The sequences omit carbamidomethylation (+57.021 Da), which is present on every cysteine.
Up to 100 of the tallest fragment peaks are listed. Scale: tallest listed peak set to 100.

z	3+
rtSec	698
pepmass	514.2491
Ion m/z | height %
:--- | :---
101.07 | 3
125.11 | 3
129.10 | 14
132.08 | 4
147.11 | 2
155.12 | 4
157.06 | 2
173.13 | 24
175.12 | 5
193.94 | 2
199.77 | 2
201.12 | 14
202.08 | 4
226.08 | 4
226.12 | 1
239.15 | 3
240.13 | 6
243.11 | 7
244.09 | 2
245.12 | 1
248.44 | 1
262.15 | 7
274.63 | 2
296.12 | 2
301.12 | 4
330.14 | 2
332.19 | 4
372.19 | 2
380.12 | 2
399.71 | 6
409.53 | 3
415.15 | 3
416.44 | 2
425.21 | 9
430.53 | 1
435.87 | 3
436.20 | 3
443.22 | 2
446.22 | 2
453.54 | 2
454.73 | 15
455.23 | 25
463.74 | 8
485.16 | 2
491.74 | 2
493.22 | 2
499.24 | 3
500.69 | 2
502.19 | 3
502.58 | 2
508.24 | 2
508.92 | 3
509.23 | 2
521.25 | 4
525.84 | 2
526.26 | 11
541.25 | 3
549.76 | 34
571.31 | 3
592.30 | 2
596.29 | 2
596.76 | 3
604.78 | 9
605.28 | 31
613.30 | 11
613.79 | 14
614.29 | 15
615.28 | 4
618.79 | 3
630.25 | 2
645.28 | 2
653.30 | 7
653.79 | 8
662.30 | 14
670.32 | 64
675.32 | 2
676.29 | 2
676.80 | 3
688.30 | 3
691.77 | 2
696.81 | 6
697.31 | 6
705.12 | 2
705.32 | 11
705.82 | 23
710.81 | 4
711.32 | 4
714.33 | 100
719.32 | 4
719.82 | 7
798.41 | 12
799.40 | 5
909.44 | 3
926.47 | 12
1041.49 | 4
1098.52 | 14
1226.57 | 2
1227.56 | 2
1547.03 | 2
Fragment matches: Q immonium at 101.07; a2 at 173.13; y1 at 175.12; b2 at 201.12; internal SN at 202.08; internal NQ at 243.11; internal DQ at 244.09; y2-17 at 245.12; y2 at 262.15; internal QGD at 301.12; internal SNQ at 330.14; y7(2+) at 399.71; y11(3+) at 409.53; internal NQGD at 415.15; y3 at 425.21; y8-18(2+) at 454.73; y8-17(2+) at 455.23; y8(2+) at 463.74; b10-18(2+) at 499.24; b10(2+) at 508.24; y4-17 at 509.23; y9(2+) at 521.25; y4 at 526.26; y10-17(2+) at 541.25; y10(2+) at 549.76; y11-18(2+) at 604.78; y11-17(2+) at 605.28; y5 at 613.30; y11(2+) at 613.79; y11(2+) isotope at 614.29; b6 at 615.28; y6-17 at 653.30; y12-17(2+) at 662.30; y6 at 670.32; y13-18(2+) at 705.32; y13-17(2+) at 705.82; y13(2+) at 714.33; y7 at 798.41; y8-17 at 909.44; y8 at 926.47; y9 at 1041.49; y10 at 1098.52; y11 at 1226.57
Putative IDs: {"LSNQGDQKGSTYSR": "confident, 99%"}
Modified residues: none
Calculated mass: 1539.7277 Da
Intensity explained: 77%
Bond coverage: 13 of 13
Order not shown by the fragments: none

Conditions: Experimental condition: run type: standard. The data were collected using HCD fragmentation. Material: synthetic peptides.